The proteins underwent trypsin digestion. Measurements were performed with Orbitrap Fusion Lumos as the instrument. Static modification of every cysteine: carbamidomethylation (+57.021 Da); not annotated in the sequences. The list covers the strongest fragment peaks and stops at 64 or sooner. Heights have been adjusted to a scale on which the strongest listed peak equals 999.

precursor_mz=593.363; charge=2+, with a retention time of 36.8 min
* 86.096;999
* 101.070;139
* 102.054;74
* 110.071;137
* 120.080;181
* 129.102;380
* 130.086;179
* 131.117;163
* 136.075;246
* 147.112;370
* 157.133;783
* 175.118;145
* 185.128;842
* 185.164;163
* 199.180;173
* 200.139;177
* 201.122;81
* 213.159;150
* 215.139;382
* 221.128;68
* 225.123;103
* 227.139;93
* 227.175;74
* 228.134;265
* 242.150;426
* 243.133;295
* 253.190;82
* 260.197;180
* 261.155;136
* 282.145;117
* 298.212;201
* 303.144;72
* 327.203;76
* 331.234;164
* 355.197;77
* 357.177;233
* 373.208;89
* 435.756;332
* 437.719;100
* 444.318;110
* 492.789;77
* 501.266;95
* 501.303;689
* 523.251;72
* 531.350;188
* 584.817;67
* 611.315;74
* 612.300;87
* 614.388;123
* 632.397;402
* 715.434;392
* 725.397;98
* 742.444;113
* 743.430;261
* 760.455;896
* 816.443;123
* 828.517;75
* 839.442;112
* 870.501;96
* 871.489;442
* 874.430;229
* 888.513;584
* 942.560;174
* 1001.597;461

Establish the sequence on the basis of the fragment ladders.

The neutral mass of the precursor (m/z 593.363, 2+) is 1184.711 Da.

From a start of water plus a proton (19.018), the y ions read from the C-terminal end:
y1 147.112: +128.094 = K
y2 260.197: +113.085 = L/I
y3 331.234: +71.037 = A
y4 444.318: +113.084 = L/I
y5 531.350: +87.032 = S
y6 632.397: +101.047 = T
y7 760.455: +128.058 = Q
y8 888.513: +128.058 = Q
y9 1001.597: +113.084 = L/I
From the final y ion to the whole peptide (MH+): 184.12 = perhaps A + L/I (order unknown)

The b-ion series, read from the N-terminus, with a start of 1.007 (one proton):
b2 185.128: +184.121 = perhaps A + L/I (order unknown)
b3 298.212: +113.084 = L/I

Sequence with mass gaps: [184.121]LQQTSLALK. Each L may be isoleucine.

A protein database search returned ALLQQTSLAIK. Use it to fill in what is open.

- AL: calculated 184.121, observed 184.121
Total: 1184.713 Da calculated, 1184.711 Da from the precursor.

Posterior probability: 99%
Assignments:
147.11 → y1
260.20 → y2
331.23 → y3
444.32 → y4
531.35 → y5
632.40 → y6
760.46 → y7
888.51 → y8
1001.60 → y9
501.30 → y9++
185.13 → b2
298.21 → b3
129.10 → y1-H2O
130.09 → y1-NH3
614.39 → y6-H2O
742.44 → y7-H2O
743.43 → y7-NH3
870.50 → y8-H2O
871.49 → y8-NH3
435.76 → y8-H2O++
492.79 → y9-NH3++
157.13 → a2
199.18 → int. LL-CO
201.12 → int. SL
227.18 → int. LL
242.15 → int. LQ
373.21 → int. TSLA
86.10 → imm L/I
101.07 → imm Q
Another precursor seems to contribute: LENITIPASVK, 2+, precursor 592.85. Ions: b2 243.13, b3 357.18, y7 715.43, y8 828.52, y9 942.56